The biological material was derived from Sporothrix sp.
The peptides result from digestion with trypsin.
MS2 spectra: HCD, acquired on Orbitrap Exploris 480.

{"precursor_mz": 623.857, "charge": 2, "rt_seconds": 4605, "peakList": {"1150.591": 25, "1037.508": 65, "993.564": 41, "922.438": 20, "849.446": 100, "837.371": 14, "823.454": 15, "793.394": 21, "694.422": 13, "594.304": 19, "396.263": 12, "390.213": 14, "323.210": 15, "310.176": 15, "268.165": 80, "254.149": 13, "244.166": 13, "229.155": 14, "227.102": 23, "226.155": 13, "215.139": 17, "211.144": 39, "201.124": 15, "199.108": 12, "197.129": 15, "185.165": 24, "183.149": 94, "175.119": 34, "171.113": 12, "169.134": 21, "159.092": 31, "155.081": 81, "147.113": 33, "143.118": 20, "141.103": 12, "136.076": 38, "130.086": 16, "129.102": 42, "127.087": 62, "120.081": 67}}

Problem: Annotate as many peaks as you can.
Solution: {"y1 +K": 147.113, "y2 +Y": 310.176, "y6": 694.422, "y7 +E": 823.454, "y9 +GL": 993.564, "b2 +GP": 155.081, "b3 +V": 254.149, "y1-18": 129.102, "y1-17": 130.086, "a2": 127.087, "a3": 226.155, "immonium Y": 136.076}

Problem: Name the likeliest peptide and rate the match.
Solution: GPVGLEGLTIYK
Est. probability: 0.99

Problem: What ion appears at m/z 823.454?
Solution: m/z 823.454 is y7: the last 7 residues (EGLTIYK), charge 1+.

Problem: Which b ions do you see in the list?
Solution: b2 and b3.

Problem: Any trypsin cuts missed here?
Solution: The peptide contains none.

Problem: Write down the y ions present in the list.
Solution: y1, y2, y6, y7 and y9.